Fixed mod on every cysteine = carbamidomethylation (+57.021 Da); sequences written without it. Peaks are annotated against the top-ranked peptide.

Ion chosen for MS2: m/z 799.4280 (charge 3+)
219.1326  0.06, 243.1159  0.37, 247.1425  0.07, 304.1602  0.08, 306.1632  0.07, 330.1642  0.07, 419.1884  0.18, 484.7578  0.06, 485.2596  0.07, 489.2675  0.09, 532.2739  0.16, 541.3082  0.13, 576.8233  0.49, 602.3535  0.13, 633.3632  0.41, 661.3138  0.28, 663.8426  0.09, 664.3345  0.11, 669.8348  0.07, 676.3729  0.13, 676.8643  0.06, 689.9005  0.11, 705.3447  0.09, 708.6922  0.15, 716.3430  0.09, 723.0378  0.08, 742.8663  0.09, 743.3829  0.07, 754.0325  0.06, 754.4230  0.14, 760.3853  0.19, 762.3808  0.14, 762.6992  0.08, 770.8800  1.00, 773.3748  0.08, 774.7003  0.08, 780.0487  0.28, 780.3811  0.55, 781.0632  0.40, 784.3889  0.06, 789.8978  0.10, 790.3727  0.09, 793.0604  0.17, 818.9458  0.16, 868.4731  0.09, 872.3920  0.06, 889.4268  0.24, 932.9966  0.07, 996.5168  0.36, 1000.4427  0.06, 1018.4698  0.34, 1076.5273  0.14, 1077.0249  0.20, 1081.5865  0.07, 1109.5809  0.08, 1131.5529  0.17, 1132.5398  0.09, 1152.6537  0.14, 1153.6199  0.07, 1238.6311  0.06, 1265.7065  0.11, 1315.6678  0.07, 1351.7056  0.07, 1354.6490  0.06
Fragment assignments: 304.1602 (y2) | 419.1884 (y3) | 532.2739 (y4) | 661.3138 (y5) | 760.3853 (y6) | 889.4268 (y7) | 1018.4698 (y8) | 1131.5529 (y9) | 1315.6678 (y11) | 484.7578 (b8++) | 1081.5865 (b9) | 541.3082 (b9++) | 1152.6537 (b10) | 576.8233 (b10++) | 1265.7065 (b11) | 633.3632 (b11++) | 689.9005 (b12++) | 754.4230 (b13++) | 818.9458 (b14++) | 868.4731 (b15++) | 932.9966 (b16++) | 872.3920 (y7-NH3) | 1000.4427 (y8-H2O) | 485.2596 (int(LLEE))
Suggested sequence: VVRNEEQLLALLEEVELDER
Certainty: very high
Alternatives: n/a
Formula: C103H174N28O37
Calculated mass: 2395.2595 Da
Mass error: +1.1 ppm
Intensity explained: 39%
Backbone bonds with an ion: 11 of 19
Neutral mass: 2395.262 Da

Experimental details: Sample details: run type: standard. Fragmentation mode: HCD. These are synthetic peptides, not a digest.